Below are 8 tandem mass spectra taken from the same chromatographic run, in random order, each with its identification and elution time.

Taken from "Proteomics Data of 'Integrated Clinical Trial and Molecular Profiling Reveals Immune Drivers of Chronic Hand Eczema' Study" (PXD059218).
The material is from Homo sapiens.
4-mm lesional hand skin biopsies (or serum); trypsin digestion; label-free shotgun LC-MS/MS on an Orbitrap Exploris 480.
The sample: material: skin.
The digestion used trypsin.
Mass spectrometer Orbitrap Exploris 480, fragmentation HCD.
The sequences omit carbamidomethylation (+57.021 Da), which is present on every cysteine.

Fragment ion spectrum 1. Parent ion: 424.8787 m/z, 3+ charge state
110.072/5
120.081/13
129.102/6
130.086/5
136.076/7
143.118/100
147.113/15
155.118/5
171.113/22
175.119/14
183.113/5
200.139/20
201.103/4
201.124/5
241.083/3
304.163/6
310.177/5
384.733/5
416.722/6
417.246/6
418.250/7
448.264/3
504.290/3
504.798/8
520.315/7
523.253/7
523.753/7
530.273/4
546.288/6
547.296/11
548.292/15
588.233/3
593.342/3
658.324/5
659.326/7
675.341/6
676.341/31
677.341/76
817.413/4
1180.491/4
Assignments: immonium H at 110.072, y(1)-H2O at 129.102, y(1)-NH3 at 130.086, immonium Y at 136.076, y(1) at 147.113, a(2) at 200.139, y(2) at 310.177, y(4) at 520.315, y(8)++ at 523.253, y(8)++ isotope at 523.753
What it could be:
#1 NLPMCHPLYK 0.99
RT (min): 34.6

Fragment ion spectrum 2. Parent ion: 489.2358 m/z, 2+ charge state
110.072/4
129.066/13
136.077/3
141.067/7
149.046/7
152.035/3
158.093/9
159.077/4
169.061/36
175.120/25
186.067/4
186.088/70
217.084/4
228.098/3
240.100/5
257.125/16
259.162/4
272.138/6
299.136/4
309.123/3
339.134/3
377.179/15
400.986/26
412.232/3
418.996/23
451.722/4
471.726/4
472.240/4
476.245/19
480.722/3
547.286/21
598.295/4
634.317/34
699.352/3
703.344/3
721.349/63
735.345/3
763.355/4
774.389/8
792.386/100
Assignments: int. AS-H2O at 141.067, a(2) at 158.093, int. AS at 159.077, b(2)-NH3 at 169.061, y(1) at 175.120, b(2) at 186.088, b(3)-NH3 at 240.100, b(3) at 257.125, y(2)-H2O at 272.138, y(3) at 377.179, y(9)-H2O++ at 451.722, y(4) at 476.245, precursor-NH3++ at 480.722, y(5) at 547.286, y(6) at 634.317, y(7)-H2O at 703.344, y(7) at 721.349, y(8) at 792.386
What it could be:
#1 GQASSAVSDR 0.99
RT (min): 12.2

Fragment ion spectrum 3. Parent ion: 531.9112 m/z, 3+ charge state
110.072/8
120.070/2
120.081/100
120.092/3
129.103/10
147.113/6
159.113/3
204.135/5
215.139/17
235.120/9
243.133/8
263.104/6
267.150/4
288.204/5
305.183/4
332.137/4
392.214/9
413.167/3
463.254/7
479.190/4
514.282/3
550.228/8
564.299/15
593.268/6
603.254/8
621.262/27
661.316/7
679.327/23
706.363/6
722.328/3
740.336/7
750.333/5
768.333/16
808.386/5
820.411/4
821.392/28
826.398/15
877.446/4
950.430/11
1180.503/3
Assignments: immonium H at 110.072, immonium F at 120.081, y(1)-H2O at 129.103, y(1) at 147.113, y(2) at 204.135, b(2) at 235.120, int. FD at 263.104, y(3) at 305.183, b(3)-H2O at 332.137, y(4) at 392.214, int. PDEA at 413.167, y(5) at 463.254, b(4) at 479.190, b(5) at 550.228, y(6) at 564.299, a(6) at 593.268, b(6)-H2O at 603.254, b(6) at 621.262, y(7)-H2O at 661.316, y(7) at 679.327, a(7) at 740.336, b(7) at 768.333, y(8)-H2O at 808.386, y(8) at 826.398
What it could be:
#1 HPDEAAFFDTASTGK 0.99
RT (min): 41.1

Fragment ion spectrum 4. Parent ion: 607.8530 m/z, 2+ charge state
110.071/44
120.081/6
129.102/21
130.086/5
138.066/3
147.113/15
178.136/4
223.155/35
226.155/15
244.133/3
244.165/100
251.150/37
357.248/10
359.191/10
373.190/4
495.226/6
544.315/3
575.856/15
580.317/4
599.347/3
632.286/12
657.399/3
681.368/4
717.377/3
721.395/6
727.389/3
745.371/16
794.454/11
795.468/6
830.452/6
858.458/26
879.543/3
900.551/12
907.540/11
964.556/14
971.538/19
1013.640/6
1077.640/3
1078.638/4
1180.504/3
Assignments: immonium H at 110.071, immonium F at 120.081, y(1)-H2O at 129.102, y(1)-NH3 at 130.086, y(1) at 147.113, a(2) at 223.155, y(2)-H2O at 226.155, y(2) at 244.165, b(2) at 251.150, y(3) at 357.248, b(6)++ at 373.190, int. LSM[Oxidation]F at 495.226, precursor-CH4SO++ at 575.856, b(5) at 632.286, b(6)-CH4SO at 681.368, a(6) at 717.377, b(6) at 745.371, b(7)-CH4SO at 794.454, b(7) at 858.458, y(8)-CH4SO at 900.551, b(8)-CH4SO at 907.540, y(8) at 964.556, b(8) at 971.538, y(9)-CH4SO at 1013.640, y(9) at 1077.640, y(9) isotope at 1078.638
What it could be:
#1 HLSM[Oxidation]FILLPK 0.99
RT (min): 52.1

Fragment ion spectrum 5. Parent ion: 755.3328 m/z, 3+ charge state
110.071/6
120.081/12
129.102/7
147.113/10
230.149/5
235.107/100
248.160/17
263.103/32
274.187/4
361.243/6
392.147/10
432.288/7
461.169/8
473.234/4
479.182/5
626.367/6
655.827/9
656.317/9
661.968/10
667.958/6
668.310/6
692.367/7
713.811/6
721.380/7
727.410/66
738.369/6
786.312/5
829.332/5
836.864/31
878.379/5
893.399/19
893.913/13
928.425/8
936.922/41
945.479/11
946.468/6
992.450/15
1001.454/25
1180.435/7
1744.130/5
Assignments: immonium H at 110.071, immonium F at 120.081, y(1)-H2O at 129.102, y(1) at 147.113, y(2)-H2O at 230.149, a(2) at 235.107, y(2) at 248.160, b(2) at 263.103, y(3) at 361.243, b(3) at 392.147, y(4) at 432.288, b(4)-H2O at 461.169, y(9)++ at 473.234, b(4) at 479.182, y(12)++ at 655.827, y(7) at 721.380, y(15)++ at 836.864, y(16)++ at 893.399, y(9)-NH3 at 928.425, y(17)++ at 936.922, y(9) at 945.479, y(18)-H2O++ at 992.450, y(18)++ at 1001.454
What it could be:
#1 DFESLCSDHEVSHSSDAITK 0.99
RT (min): 39.3

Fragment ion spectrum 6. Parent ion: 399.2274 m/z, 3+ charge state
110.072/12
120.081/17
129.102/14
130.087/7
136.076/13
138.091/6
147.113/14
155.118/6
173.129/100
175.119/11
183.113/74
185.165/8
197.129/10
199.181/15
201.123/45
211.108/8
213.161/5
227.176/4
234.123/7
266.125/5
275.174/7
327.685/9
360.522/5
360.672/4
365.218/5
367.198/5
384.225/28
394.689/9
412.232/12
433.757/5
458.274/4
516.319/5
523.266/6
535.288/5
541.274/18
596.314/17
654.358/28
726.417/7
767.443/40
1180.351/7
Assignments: immonium H at 110.072, y(1)-H2O at 129.102, y(1)-NH3 at 130.087, y(2)++ at 138.091, y(1) at 147.113, int. VL-CO at 185.165, int. LL-CO at 199.181, a(2) at 201.123, b(2)-H2O at 211.108, int. VL at 213.161, int. LL at 227.176, int. HQ at 266.125, y(2) at 275.174, y(5)++ at 327.685, y(6)++ at 384.225, y(3) at 412.232, y(7)++ at 433.757, y(4)-H2O at 523.266, y(4) at 541.274, y(5) at 654.358, y(6) at 767.443
What it could be:
#1 EVTVLLEHQK 0.99
RT (min): 32.1

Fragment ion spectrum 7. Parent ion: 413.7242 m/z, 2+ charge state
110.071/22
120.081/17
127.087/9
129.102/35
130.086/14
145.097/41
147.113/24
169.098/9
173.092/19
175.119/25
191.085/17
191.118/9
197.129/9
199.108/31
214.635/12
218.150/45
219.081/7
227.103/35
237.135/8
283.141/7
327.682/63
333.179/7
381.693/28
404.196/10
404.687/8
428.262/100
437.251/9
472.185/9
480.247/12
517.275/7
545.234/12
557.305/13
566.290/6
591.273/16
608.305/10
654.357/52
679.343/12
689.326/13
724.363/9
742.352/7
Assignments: a(2) at 145.097, int. AP at 169.098, b(2) at 173.092, y(1) at 175.119, int. PV at 197.129, int. PE-CO at 199.108, y(4)++ at 214.635, int. PE at 227.103, y(6)++ at 327.682, y(4) at 428.262, y(5) at 557.305, y(6) at 654.357
What it could be:
#1 TAPEPVGR 0.95
Another precursor seems to contribute: M[Oxidation]AQFDAK (2+), giving y(1) at 147.113, y(2) at 218.150, b(2) at 219.081, y(3) at 333.179, y(4) at 480.247, y(5) at 608.305, y(6) at 679.343
RT (min): 17.5

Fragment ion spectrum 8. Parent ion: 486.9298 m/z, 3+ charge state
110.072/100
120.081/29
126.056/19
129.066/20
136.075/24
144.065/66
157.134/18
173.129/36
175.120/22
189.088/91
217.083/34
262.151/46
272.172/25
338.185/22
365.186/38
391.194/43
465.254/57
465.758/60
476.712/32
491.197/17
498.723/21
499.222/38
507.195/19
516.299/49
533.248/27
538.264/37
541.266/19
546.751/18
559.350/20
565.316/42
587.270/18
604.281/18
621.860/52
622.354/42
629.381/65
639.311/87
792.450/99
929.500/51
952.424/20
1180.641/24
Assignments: immonium H at 110.072, immonium Y at 136.075, y(1) at 175.120, a(2) at 189.088, b(2) at 217.083, y(2) at 272.172, int. SIH at 338.185, y(7)++ at 465.254, y(7)++ isotope at 465.758, y(4) at 516.299, y(9)++ at 565.316, y(10)++ at 621.860, y(5) at 629.381, y(6) at 792.450, y(7) at 929.500
What it could be:
#1 DTLSIHYLMLPR 0.99
RT (min): 63.5